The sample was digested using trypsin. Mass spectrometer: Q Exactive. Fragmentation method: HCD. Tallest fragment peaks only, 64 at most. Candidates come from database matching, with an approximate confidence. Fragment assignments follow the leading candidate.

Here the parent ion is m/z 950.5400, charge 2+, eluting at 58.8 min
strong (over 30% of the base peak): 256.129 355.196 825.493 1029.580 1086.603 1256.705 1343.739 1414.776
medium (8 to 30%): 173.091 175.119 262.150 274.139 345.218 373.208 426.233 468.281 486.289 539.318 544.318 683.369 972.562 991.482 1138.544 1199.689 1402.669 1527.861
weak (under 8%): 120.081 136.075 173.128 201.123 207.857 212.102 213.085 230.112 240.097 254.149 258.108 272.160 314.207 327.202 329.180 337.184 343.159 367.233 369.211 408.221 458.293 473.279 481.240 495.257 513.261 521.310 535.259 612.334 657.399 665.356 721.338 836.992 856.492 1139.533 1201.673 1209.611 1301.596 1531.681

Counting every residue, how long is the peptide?
20 residues in total.

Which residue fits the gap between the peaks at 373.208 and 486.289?
Gap: 113.081 | Match: leucine or isoleucine (L/I) | Residue mass: 113.084

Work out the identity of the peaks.
y1 +R 175.119 | y4 +QAV 473.279 | y5 +A 544.318 | y6 +I 657.399 | y8 +PA 825.493 | y9 +F 972.562 | y10 +G 1029.580 | y11 +G 1086.603 | y12 +I 1199.689 | y13 +G 1256.705 | y14 +S 1343.739 | y15 +A 1414.776 | y16 +I 1527.861 | b2 +TA 173.091 | b3 +T 274.139 | b4 +V 373.208 | b5 +I 486.289 | b3-H2O 256.129 | b4-H2O 355.196 | b5-H2O 468.281 | b6-H2O 539.318 | b8-H2O 683.369 | a5 458.293 | TV-CO internal 173.128 | TV internal 201.123 | ATV-H2O internal 254.149 | ATV internal 272.160 | TVI internal 314.207 | IASG internal 329.180 | immonium F 120.081

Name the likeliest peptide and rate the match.
1. TATVIASGIGGFPAIAQAVR - 99%

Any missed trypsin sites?
No missed cleavages.

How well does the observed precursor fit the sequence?
Computed m/z 950.5362, giving +4.0 ppm error.